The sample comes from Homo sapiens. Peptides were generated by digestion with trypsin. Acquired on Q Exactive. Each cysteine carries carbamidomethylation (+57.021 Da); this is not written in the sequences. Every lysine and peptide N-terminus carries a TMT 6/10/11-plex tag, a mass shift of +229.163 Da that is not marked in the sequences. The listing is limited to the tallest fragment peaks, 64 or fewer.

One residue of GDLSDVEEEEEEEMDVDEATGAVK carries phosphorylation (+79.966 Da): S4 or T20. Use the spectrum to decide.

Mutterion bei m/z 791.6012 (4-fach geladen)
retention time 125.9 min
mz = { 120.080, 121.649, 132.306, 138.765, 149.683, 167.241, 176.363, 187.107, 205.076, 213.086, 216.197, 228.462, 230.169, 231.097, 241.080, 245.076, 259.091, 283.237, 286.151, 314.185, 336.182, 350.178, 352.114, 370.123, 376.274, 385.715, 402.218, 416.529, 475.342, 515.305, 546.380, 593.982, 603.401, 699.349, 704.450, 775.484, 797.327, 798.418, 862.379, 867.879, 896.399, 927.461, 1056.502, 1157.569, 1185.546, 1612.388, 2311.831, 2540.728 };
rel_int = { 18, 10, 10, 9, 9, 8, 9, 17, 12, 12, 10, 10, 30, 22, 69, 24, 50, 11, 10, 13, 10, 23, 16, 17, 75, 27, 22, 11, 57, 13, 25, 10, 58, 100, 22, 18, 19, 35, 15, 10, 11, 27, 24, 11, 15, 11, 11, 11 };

Answer: S4 (GDLS[Phospho]DVEEEEEEEMDVDEATGAVK). ion(s): y5+ at 704.450, y6+ at 775.484 and b5+ at 797.327 | fits: S4 | does not fit: T20.

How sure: confident, 99%
Annotated peaks: cleaved tag 230.169, internal-EE-CO 231.097, internal-EE-H2O 241.080, internal-DE 245.076, internal-EE 259.091, y1+ 376.274, b2+ 402.218, y2+ 475.342, b3+ 515.305, y3+ 546.380, y4+ 603.401, b5-H3PO4+ 699.349, y5+ 704.450, y6+ 775.484, b5+ 797.327, b6-H3PO4+ 798.418, b6+ 896.399, b7-H3PO4+ 927.461, b8-H3PO4+ 1056.502, b9-H3PO4+ 1185.546